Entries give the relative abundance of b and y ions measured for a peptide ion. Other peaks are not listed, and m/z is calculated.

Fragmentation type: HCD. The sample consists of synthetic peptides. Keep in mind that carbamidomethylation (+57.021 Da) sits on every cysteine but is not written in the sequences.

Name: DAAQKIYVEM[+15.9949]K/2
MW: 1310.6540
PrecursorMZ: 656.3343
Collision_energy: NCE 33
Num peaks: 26
147.113 33 y1
187.071 100 b2
258.108 61 b3
294.148 68 y2
386.167 31 b4
395.708 1 b7^2
423.191 24 y3
445.243 1 b8^2
463.754 8 y7^2
509.764 3 b9^2
514.262 12 b5
522.259 23 y4
527.784 5 y8^2
563.302 21 y9^2
583.282 1 b10^2
598.821 18 y10^2
627.346 44 b6
685.323 49 y5
790.409 20 b7
798.407 48 y6
889.478 17 b8
926.502 39 y7
1018.520 16 b9
1054.560 9 y8
1125.597 7 y9
1165.556 3 b10

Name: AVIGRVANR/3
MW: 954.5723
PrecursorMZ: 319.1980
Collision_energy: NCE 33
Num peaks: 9
171.113 13 b2
175.119 60 y1
289.162 4 y2
336.699 33 y6^2
360.199 15 y3
393.241 100 y7^2
442.775 13 y8^2
459.267 24 y4
497.319 5 b5

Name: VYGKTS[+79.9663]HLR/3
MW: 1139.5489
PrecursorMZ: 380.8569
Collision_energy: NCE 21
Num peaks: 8
175.119 5 y1
263.139 6 b2
288.203 1 y2
411.205 4 y6^2
425.262 3 y3
439.716 74 y7^2
521.247 100 y8^2
693.308 3 y5

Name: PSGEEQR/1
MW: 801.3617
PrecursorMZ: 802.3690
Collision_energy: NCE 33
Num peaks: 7
175.119 72 y1
303.178 100 y2
371.156 28 b4
432.220 38 y3
500.199 38 b5
628.257 18 b6
705.316 12 y6

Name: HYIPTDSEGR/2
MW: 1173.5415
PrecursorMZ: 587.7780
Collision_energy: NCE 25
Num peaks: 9
232.140 7 y2
301.130 96 b2
381.175 4 y7^2
414.214 63 b3
448.215 11 y4
727.341 4 b6
761.342 100 y7
874.427 56 y8
1037.490 19 y9

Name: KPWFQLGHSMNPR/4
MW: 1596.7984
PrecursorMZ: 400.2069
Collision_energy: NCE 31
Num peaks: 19
136.589 3 y2^2
175.119 11 y1
226.155 56 b2
272.172 30 y2
371.177 41 y6^2
386.215 13 y3
399.687 31 y7^2
412.234 20 b3
456.229 23 y8^2
517.255 29 y4
520.259 2 y9^2
541.283 3 b9^2
559.303 26 b4
593.793 2 y10^2
604.287 100 y5
687.361 7 b5
741.346 7 y6
798.368 16 y7
911.452 2 y8

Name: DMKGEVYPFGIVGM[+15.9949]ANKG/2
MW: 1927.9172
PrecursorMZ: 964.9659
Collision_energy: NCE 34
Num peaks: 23
204.134 34 y2
247.075 14 b2
318.177 34 y3
375.170 28 b3
389.214 27 y4
432.191 50 b4
536.250 17 y5
561.234 94 b5
593.271 75 y6
619.300 12 b11^2
660.302 61 b6
692.340 48 y7
823.365 47 b7
841.932 11 y16^2
862.445 25 y9
907.452 6 y17^2
1009.514 14 y10
1106.566 100 y11
1124.508 8 b10
1237.592 9 b11
1269.630 30 y12
1336.661 6 b12
1368.698 8 y13

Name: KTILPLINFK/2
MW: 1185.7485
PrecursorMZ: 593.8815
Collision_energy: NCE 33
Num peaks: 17
147.113 6 y1
230.150 8 b2
294.181 8 y2
343.234 7 b3
366.226 3 y6^2
408.224 21 y3
456.318 11 b4
521.308 12 y4
634.392 4 y5
666.455 5 b6
731.445 100 y6
779.539 5 b7
844.529 29 y7
893.582 4 b8
957.613 25 y8
1040.650 5 b9
1058.661 26 y9

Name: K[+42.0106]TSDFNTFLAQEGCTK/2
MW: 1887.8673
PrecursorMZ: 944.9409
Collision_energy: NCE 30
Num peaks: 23
147.113 7 y1
248.160 14 y2
272.160 71 b2
359.193 19 b3
408.191 12 y3
465.213 57 y4
474.219 41 b4
594.255 48 y5
621.288 13 b5
722.314 45 y6
735.331 10 b6
793.351 100 y7
809.364 2 y14^2
836.378 6 b7
906.435 61 y8
983.447 2 b8
1053.503 47 y9
1154.551 38 y10
1268.594 32 y11
1415.662 18 y12
1530.689 7 y13
1617.721 20 y14
1718.769 2 y15

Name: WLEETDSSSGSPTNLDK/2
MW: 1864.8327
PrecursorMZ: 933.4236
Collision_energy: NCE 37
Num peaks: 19
147.113 11 y1
262.140 29 y2
300.171 42 b2
375.224 15 y3
429.213 18 b3
489.267 26 y4
558.256 4 b4
590.314 11 y5
687.367 100 y6
774.399 15 y7
831.421 24 y8
918.453 24 y9
1005.485 18 y10
1092.517 24 y11
1207.544 12 y12
1308.591 12 y13
1437.634 7 y14
1566.677 7 y15
1679.761 2 y16

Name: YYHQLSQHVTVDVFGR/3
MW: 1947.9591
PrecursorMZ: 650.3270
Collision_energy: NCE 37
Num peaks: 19
175.119 13 y1
232.140 3 y2
379.209 12 y3
464.193 21 b3
478.277 43 y4
529.246 7 b8^2
592.251 10 b4
593.304 22 y5
622.823 3 y11^2
629.304 3 b10^2
692.373 23 y6
705.336 8 b5
793.420 100 y7
811.924 3 y14^2
892.489 42 y8
920.426 11 b7
1029.548 10 y9
1244.638 8 y11
1357.722 5 y12